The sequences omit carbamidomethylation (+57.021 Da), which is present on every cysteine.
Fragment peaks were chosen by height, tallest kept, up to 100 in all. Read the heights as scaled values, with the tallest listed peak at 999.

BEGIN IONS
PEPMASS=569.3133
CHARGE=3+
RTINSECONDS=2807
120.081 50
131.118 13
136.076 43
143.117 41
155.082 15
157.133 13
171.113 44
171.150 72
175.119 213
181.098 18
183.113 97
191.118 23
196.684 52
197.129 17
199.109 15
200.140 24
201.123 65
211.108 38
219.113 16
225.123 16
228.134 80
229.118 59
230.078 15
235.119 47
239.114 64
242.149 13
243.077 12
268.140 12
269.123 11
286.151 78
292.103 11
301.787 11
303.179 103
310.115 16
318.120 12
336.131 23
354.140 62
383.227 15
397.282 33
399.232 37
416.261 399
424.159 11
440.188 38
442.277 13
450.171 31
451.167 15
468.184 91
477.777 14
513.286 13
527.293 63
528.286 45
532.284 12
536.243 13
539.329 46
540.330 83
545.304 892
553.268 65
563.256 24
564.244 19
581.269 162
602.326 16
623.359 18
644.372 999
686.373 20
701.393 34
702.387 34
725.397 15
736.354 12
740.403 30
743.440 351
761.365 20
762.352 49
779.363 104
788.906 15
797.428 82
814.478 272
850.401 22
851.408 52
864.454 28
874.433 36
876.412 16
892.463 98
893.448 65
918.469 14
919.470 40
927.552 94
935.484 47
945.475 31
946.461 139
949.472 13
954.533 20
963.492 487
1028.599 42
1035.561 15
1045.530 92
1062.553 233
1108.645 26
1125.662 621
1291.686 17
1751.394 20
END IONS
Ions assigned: 175.119: y1 +R; 303.179: y2 +Q; 416.261: y3 +L; 545.304: y4 +E; 644.372: y5 +V; 743.440: y6 +V; 814.478: y7 +A; 927.552: y8 +L; 1028.599: y9 +T; 1125.662: y10 +P; 228.134: b2 +LN; 581.269: b5 +DTH; 779.363: b7 +PT; 892.463: b8 +L; 963.492: b9 +A; 1062.553: b10 +V; 702.387: b13^2 +VEL; 286.151: y2-17; 399.232: y3-17; 527.293: y4-18; 528.286: y4-17; 1108.645: y10-17; 623.359: y11-17^2; 211.108: b2-17; 563.256: b5-18; 564.244: b5-17; 761.365: b7-18; 762.352: b7-17; 874.433: b8-18; 945.475: b9-18; 946.461: b9-17; 1045.530: b10-17; 200.140: a2; 553.268: a5; 864.454: a8; 143.117: AV-28 internal; 171.113: AV internal; 181.098: PT-18 internal; 199.109: PT internal; 201.123: VE-28 internal; 229.118: VE internal; 230.078: ND internal; 235.119: HP internal; 239.114: TH internal; 242.149: LQ internal; 336.131: DTH-18 internal; 354.140: DTH internal; 383.227: PTLA internal; 468.184: NDTH internal
Proposed sequence: LNDTHPTLAVVELQR [99%]
Modified residues: none
Chemical formula: C74H124N22O24
Calculated mass: 1704.9159 Da
Error: +1.3 ppm
Cleavages seen: 11 of 14
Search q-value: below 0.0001
From protein: Alpha-1,4 glucan phosphorylase (SMACR_09126, A0A8S8ZGG3)
Taxon: Sordaria macrospora
Specificity: one end was not made by the enzyme
Order not shown by the fragments: L1-N2, D3-H5

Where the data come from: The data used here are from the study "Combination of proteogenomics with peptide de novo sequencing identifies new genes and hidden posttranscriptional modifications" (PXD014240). The sample was prepared from Sordaria macrospora. Sample details: strain: R19027 (wild type); genotype: wild type; genome: PRJNA391581; material: mycelium; time: 7 days; medium: BMM liquid medium; method: trypsin digestion, pH 8. Proteins were digested with trypsin.